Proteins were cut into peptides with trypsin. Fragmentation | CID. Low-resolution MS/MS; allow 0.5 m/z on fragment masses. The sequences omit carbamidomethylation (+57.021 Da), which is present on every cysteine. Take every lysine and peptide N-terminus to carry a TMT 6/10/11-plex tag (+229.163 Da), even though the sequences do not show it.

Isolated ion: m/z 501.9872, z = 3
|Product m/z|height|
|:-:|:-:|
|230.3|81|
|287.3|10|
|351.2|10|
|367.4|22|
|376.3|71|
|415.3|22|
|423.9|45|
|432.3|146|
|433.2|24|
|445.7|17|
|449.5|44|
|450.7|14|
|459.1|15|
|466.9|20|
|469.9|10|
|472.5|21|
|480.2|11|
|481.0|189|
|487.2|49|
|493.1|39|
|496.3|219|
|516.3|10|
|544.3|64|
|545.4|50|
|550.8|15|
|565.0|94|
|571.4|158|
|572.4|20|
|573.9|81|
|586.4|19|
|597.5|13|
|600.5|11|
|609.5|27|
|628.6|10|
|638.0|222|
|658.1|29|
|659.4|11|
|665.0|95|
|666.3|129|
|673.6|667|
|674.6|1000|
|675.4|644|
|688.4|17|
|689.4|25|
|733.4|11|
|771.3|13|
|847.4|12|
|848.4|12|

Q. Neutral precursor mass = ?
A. The m/z less the proton mass (1.00728), all multiplied by 3, is 1502.940 Da.

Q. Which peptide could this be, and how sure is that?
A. GQENLKK (0.99)

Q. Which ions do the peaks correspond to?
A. 367.4 -> y2^2, 376.3 -> y1, 415.3 -> b2, 423.9 -> y3^2, 481.0 -> y4^2, 496.3 -> parent-H2O^3, 544.3 -> b3, 565.0 -> b6^2, 609.5 -> y6^2

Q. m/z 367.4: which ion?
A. mz=367.4; ion=y2^2; description=the last 2 residues (KK), charge 2+